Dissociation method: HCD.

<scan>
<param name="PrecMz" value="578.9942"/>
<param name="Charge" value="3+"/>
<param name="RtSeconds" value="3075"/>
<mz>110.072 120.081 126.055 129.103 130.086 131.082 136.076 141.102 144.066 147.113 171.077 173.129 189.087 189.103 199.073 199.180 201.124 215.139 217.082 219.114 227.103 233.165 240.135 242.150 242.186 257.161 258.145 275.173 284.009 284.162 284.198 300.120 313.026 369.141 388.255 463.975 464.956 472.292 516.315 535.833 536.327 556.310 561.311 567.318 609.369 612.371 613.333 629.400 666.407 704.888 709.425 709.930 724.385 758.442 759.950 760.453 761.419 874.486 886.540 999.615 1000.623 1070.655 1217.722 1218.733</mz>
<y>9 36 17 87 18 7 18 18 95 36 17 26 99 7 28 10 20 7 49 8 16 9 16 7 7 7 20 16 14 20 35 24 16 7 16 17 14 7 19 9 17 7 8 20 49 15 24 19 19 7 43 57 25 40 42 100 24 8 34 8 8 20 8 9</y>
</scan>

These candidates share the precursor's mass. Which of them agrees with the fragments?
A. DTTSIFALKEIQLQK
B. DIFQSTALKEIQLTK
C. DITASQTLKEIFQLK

Choice A, DTTSIFALKEIQLQK. In terms of matched b and y ions, the counts are 15 for A, 1 for B and 2 for C.

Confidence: 99%
Ion assignments: immonium F = 120.081, y1-H2O+ = 129.103, y1-NH3+ = 130.086, y1+ = 147.113, internal-SI-CO = 173.129, a2+ = 189.087, b2-H2O+ = 199.073, internal-SI = 201.124, b2+ = 217.082, internal-FA = 219.114, internal-IQ = 242.150, internal-LK = 242.186, y2-H2O+ = 257.161, y2-NH3+ = 258.145, y2+ = 275.173, b3-H2O+ = 300.120, y3+ = 388.255, y4+ = 516.315, y9++ = 535.833, y10++ = 609.369, y5-NH3+ = 612.371, y5+ = 629.400, y12++ = 709.425, y12++ iso1 = 709.930, y6+ = 758.442, y13++ = 759.950, y7+ = 886.540, y8+ = 999.615, y8+ iso1 = 1000.623, y9+ = 1070.655, y10+ = 1217.722, y10+ iso1 = 1218.733